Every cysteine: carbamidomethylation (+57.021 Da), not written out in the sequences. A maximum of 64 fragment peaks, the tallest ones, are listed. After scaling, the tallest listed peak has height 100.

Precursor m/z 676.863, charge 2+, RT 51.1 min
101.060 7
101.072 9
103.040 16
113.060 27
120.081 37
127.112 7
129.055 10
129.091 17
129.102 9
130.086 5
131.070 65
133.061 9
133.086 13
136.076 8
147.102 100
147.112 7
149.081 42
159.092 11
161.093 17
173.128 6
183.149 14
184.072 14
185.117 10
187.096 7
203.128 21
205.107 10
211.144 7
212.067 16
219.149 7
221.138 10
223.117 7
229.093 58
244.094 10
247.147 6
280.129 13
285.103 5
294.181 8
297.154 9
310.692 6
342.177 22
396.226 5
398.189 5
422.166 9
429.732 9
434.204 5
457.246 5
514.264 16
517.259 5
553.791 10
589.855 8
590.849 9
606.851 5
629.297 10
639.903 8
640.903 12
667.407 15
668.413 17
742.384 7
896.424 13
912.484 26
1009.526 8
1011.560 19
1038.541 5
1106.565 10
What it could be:
* NNLVGLLDGYFK	high
Modifications: none
Theoretical neutral mass: 1351.7136 Da
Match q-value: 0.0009
Precursor neutral mass: 1351.711 Da
Residues the ladder does not order: G5-L6
Interpreted peaks:
120.081  Imm-F
129.102  y1-H2O
130.086  y1-NH3
136.076  Imm-Y
147.112  y1
212.067  b2-NH3
229.093  b2
294.181  y2
342.177  b3
457.246  y3
514.264  y4
629.297  y5
742.384  y6
912.484  y8
1011.560  y9

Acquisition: The digesting enzyme was trypsin. The measurements used Q Exactive HF as the mass spectrometer and HCD for fragmentation.